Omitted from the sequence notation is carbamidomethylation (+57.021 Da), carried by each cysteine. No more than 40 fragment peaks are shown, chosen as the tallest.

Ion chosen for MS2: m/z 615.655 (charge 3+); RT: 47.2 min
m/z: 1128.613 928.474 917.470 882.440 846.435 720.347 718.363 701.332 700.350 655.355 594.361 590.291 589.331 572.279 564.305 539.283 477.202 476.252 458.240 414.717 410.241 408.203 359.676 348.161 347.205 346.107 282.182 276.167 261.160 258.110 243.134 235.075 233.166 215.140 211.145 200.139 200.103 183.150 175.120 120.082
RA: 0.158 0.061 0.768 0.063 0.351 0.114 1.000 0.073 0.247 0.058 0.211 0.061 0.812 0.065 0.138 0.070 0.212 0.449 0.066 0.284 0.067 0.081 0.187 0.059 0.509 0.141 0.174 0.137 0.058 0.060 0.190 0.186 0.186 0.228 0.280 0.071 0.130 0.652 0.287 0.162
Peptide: LESM[Oxidation]LQPLAQELEATR
Estimated probability: 0.99
Modified residues: oxidation on M4; Molecular formula: C78H133N21O28S; Monoisotopic mass: 1843.9350 Da; Explained intensity: 69%; Backbone bonds with an ion: 11 of 15; From protein: FYVE and coiled-coil domain-containing protein 1 (FYCO1, Q9BQS8); Residues: 340-355; Species: Homo sapiens; Neutral mass: 1843.943 Da
Fragment ions: 175.120: y1 +R | 276.167: y2 +T | 347.205: y3 +A | 476.252: y4 +E | 589.331: y5 +L | 846.435: y7 +QE | 917.470: y8 +A | 564.305: y10++ +PL | 243.134: b2 +LE | 477.202: b4 +SM[Oxidation] | 590.291: b5 +L | 928.474: b8 +QPL | 458.240: y4-H2O | 414.717: y7-H2O++ | 572.279: b5-H2O | 215.140: a2 | 183.150: internal-PL-CO | 200.103: internal-AQ | 211.145: internal-PL | 235.075: internal-SM[Oxidation] | 258.110: internal-QE | 282.182: internal-PLA | 348.161: internal-SM[Oxidation]L | 410.241: internal-QPLA | 539.283: internal-PLAQE

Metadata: The origin of the sample is Homo sapiens. The enzyme used for digestion was trypsin. Which fragmentation method? HCD.